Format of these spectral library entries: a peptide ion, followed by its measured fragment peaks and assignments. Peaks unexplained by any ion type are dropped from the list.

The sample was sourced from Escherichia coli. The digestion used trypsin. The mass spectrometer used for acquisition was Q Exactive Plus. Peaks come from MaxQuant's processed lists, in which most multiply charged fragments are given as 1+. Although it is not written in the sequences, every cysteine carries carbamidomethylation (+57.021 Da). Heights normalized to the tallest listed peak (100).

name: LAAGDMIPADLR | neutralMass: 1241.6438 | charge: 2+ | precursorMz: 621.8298
peak                    MZ                      relative abundance (%)  ion
1                       104.053                 2                       immonium M
2                       143.081                 2                       int(AA)
3                       157.133                 29                      a2
4                       175.119                 4                       y1
5                       185.128                 46                      b2
6                       201.123                 12                      int(DL-28)
7                       211.144                 1                       int(IP)
8                       217.137                 2                       int(MI-28)
9                       219.079                 2                       int(DM-28)
10                      229.118                 6                       int(DL)
11                      244.092                 7                       int(AGD)
12                      245.132                 2                       int(MI)
13                      247.074                 4                       int(DM)
14                      256.165                 7                       b3
15                      288.203                 39                      y2
16                      313.188                 2                       b4
17                      315.130                 4                       int(AAGD)
18                      375.133                 7                       int(AGDM)
19                      410.202                 4                       b5-18
20                      428.214                 4                       b5
21                      531.260                 3                       a6
22                      554.294                 2                       y5-17
23                      559.255                 10                      b6
24                      571.320                 100                     y5
25                      672.341                 3                       b7
26                      684.405                 25                      y6
27                      815.444                 22                      y7
28                      930.469                 12                      y8
29                      987.490                 36                      y9
30                      1058.528                41                      y10
ID confidence: 99%

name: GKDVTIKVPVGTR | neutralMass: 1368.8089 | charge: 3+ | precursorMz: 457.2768
peak                    MZ                      relative abundance (%)  ion
1                       169.097                 2                       b2-17
2                       175.119                 5                       y1
3                       186.124                 6                       b2
4                       298.138                 2                       int(DVT-18)
5                       316.149                 1                       int(DVT)
6                       333.185                 9                       y3
7                       421.260                 6                       b8^2
8                       432.257                 8                       y4
9                       501.261                 1                       b5
10                      529.311                 100                     y5
11                      535.343                 2                       y10^2
12                      596.340                 2                       b6-18
13                      614.348                 7                       b6
14                      628.378                 7                       y6
15                      742.448                 3                       b7
16                      756.470                 4                       y7
17                      1184.699                8                       y11
ID confidence: 99%

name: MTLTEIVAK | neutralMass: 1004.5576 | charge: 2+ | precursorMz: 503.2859
peak                    MZ                      relative abundance (%)  ion
1                       102.055                 3                       immonium E
2                       104.053                 52                      immonium M
3                       129.103                 23                      y1-18
4                       130.087                 3                       y1-17
5                       147.113                 8                       y1
6                       187.144                 10                      int(TL-28)
7                       201.123                 3                       y2-17
8                       205.101                 60                      a2
9                       215.085                 26                      b2-18
10                      215.138                 11                      int(TL)
11                      218.149                 11                      y2
12                      233.095                 34                      b2
13                      317.218                 17                      y3
14                      326.171                 2                       int(LTE-18)
15                      328.167                 9                       b3-18
16                      344.181                 16                      int(LTE)
17                      428.759                 8                       y8-18^2
18                      430.302                 10                      y4
19                      443.248                 5                       int(TEIV)
20                      457.265                 4                       int(LTEI)
21                      494.280                 8                       parent-18^2
22                      559.343                 19                      y5
23                      660.393                 62                      y6
24                      773.477                 100                     y7
25                      874.522                 66                      y8
ID confidence: 99%